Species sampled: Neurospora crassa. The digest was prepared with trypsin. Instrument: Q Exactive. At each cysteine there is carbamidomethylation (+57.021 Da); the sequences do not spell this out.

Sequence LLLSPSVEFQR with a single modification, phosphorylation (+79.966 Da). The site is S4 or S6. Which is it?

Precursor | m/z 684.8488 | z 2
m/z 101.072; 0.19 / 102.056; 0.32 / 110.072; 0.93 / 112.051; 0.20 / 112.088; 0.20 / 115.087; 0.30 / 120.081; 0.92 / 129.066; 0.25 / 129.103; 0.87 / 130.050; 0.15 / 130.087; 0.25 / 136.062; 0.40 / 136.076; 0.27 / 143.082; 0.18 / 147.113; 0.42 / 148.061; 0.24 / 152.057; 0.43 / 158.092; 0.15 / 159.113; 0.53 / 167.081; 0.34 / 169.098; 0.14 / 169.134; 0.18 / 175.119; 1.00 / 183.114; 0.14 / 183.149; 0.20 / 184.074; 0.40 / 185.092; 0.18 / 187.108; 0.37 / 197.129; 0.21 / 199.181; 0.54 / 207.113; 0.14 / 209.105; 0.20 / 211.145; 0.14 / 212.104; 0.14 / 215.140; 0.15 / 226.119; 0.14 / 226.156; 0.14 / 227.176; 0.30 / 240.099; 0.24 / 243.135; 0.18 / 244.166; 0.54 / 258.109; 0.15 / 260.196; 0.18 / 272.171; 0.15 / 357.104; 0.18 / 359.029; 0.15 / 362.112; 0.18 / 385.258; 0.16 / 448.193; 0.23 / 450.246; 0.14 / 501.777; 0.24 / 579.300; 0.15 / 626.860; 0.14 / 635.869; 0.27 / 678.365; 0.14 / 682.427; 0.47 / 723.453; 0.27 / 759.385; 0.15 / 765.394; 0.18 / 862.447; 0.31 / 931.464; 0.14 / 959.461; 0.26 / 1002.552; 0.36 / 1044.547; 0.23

The peptide is LLLS[Phospho]PSVEFQR; the site is S4. What is seen for y6 at 765.394 and y7 at 862.447 fits S4 and does not fit S6.

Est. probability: 0.99
Fragment ions: 175.119 [y1], 120.081 [immonium F], 199.181 [a2], 102.056 [immonium E], 862.447 [y7], 227.176 [b2], 635.869 [precursor-H3PO4 2+], 1044.547 [y9-H3PO4], 112.088 [immonium R-NH3], 101.072 [immonium Q], 765.394 [y6], 158.092 [y1-NH3], 579.300 [y4], 450.246 [y3], 678.365 [y5], 931.464 [y8-H3PO4]